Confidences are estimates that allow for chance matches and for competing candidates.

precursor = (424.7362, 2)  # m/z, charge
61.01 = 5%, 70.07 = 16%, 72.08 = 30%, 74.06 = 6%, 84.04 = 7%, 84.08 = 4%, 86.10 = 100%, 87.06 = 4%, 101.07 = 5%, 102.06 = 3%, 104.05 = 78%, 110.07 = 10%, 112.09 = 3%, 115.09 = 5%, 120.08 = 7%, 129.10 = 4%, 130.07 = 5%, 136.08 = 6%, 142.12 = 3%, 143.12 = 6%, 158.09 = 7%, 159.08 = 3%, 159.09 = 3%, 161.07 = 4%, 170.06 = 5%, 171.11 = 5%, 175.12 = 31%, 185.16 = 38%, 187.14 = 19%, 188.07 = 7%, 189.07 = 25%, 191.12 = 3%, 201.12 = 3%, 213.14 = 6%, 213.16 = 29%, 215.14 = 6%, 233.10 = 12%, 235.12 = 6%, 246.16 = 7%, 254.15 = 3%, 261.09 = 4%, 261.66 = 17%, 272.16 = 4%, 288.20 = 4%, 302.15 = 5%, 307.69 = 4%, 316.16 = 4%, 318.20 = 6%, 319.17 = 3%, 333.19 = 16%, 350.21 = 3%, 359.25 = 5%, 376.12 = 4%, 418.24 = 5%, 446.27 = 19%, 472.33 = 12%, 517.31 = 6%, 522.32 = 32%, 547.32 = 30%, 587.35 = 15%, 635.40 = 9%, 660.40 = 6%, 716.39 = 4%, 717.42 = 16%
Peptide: MGLTLGTR
How sure: near certain, 99%
Modifications: none
Monoisotopic mass: 847.4586 Da
Error: -0.9 ppm
Matched intensity: 51%
Bonds covered: 6 of 7
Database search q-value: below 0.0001
Taxon: Frankia alni
Precursor neutral mass: 847.458 Da
Residues the ladder does not order: G6-T7
Annotated peaks:
T immonium	74.06
L/I immonium	86.10
M immonium	104.05
R-NH3 immonium	112.09
internal GL-CO	143.12
y1-NH3	158.09
internal GT	159.08
a2	161.07
internal GL	171.11
y1	175.12
internal LT-CO	187.14
b2	189.07
internal LT	215.14
b3	302.15
y3-NH3	316.16
y3	333.19
y7-H2O^2	350.21
y4	446.27
y5	547.32
y6	660.40
y7	717.42

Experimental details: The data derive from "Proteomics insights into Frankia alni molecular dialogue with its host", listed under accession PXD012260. The sample derives from Frankia alni ACN14a. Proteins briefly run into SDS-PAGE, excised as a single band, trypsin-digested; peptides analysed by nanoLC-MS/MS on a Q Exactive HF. Sample details: strain: ACN14a. Digestion protease: trypsin.